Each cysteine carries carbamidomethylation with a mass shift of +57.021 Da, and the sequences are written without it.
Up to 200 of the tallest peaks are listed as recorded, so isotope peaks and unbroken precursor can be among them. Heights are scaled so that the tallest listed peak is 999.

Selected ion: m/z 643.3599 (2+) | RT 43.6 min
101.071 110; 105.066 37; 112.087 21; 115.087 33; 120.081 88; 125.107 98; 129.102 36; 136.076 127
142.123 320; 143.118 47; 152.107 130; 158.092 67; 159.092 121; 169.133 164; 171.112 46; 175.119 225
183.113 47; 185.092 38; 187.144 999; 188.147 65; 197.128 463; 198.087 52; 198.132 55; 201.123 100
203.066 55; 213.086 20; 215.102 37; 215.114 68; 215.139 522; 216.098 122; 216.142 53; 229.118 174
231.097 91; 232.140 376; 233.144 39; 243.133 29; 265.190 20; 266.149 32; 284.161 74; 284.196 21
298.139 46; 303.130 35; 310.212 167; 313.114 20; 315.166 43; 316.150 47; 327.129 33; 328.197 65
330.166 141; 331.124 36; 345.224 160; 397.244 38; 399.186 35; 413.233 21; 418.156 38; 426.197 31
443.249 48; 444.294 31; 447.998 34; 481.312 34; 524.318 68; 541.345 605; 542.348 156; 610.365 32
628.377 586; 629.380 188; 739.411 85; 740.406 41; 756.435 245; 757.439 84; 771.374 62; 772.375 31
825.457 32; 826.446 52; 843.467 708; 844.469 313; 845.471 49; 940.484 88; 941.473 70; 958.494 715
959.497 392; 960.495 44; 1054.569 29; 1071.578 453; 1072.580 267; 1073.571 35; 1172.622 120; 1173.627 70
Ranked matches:
1. LTLDSQSPVIGR	very strong
PTMs: none
Molecular formula: C55H96N16O19
Theoretical neutral mass: 1284.7038 Da
Precursor mass error: +1.2 ppm
Share of listed intensity explained: 85%
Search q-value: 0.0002
Labelled peaks: 175.12 = y1 +R, 232.14 = y2 +G, 345.22 = y3 +I, 444.29 = y4 +V, 541.35 = y5 +P, 628.38 = y6 +S, 756.44 = y7 +Q, 843.47 = y8 +S, 958.49 = y9 +D, 1071.58 = y10 +L, 1172.62 = y11 +T, 215.14 = b2 +LT, 443.25 = b4 +LD, 1054.57 = b10, 158.09 = y1-NH3, 215.11 = y2-NH3, 328.20 = y3-NH3, 524.32 = y5-NH3, 610.37 = y6-H2O, 739.41 = y7-NH3, 825.46 = y8-H2O, 826.45 = y8-NH3, 413.23 = y8-H2O++, 940.48 = y9-H2O, 941.47 = y9-NH3, 197.13 = b2-H2O, 310.21 = b3-H2O, 187.14 = a2, 143.12 = internal IG-CO, 171.11 = internal IG, 185.09 = internal SP, 198.09 = internal SQ-H2O, 201.12 = internal LD-CO, 203.07 = internal DS, 216.10 = internal SQ, 229.12 = internal LD, 266.15 = internal SPV-H2O, 284.16 = internal SPV, 298.14 = internal LDS-H2O, 303.13 = internal SQS, 313.11 = internal DSQ-H2O, 316.15 = internal LDS, 330.17 = internal TLD, 331.12 = internal DSQ, 397.24 = internal SPVI, 418.16 = internal DSQS, 101.07 = Imm-Q, 112.09 = Imm-R-NH3, 188.15 = a2 M+1, 198.13 = b2-H2O M+1, 216.14 = b2 M+1, 233.14 = y2 M+1, 542.35 = y5 M+1, 629.38 = y6 M+1, 757.44 = y7 M+1, 844.47 = y8 M+1, 845.47 = y8 M+2, 959.50 = y9 M+1, 960.50 = y9 M+2, 1072.58 = y10 M+1, 1173.63 = y11 M+1

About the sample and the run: The sample material stems from Synechococcus elongatus PCC 7942 = FACHB-805. Sample details: strain: PCC 7942; material: isolated thylakoid membranes; genotype: wild type; medium: BG11; treatment: growth light (40 µmol photons m-2 s-1); time: 14 days. Enzyme used for proteolysis: trypsin. The measurements were made on Q Exactive.